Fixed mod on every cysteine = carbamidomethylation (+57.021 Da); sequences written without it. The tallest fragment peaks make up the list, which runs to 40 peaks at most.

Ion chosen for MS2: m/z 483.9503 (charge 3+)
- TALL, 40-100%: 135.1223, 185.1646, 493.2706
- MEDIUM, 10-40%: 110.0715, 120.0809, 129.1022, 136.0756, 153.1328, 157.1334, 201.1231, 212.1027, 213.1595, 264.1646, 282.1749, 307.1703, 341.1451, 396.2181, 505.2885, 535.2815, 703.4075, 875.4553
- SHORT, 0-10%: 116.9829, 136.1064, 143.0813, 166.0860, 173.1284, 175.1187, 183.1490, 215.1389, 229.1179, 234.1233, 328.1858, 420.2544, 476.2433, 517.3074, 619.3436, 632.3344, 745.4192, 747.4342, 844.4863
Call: LVDIK[Label:13C(6)]GDPIPNEK[Label:13C(6)]
Chance of being right: 99%
Close rivals: nothing close
Mods: a heavy SILAC label on K5 and a heavy SILAC label on K13
Formula: C52[13C]12H108N16O21
Monoisotopic mass: 1448.8278 Da
Bond coverage: 10 of 12
Measured neutral mass: 1448.829 Da
Order not fixed by the main ion series: L1-V2, G6-D7
Labelled peaks: 493.2706 (y4), 135.1223 (y1-H2O), 185.1646 (a2), 703.4075 (y6), 201.1231 (internal-DI-CO), 213.1595 (b2), 341.1451 (internal-PNE), 212.1027 (internal-PN), 505.2885 (y9²⁺), 153.1328 (y1), 875.4553 (y8), 307.1703 (internal-K[Label:13C(6)]GD), 282.1749 (y2), 264.1646 (y2-H2O), 396.2181 (y3), 420.2544 (internal-DIK[Label:13C(6)]G), 844.4863 (b8), 328.1858 (b3), 476.2433 (y4-NH3), 747.4342 (b7), 136.1064 (y1-NH3), 619.3436 (y11²⁺), 229.1179 (internal-DI)

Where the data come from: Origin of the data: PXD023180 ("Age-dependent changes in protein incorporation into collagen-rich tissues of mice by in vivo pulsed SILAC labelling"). Sample organism: Mus musculus. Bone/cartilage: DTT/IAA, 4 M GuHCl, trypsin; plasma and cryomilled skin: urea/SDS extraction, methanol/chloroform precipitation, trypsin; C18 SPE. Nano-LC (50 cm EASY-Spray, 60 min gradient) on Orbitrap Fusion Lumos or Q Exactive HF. Sample conditions: treatment: pulsed SILAC heavy lysine diet. The peptides result from digestion with trypsin. Dissociation method: HCD.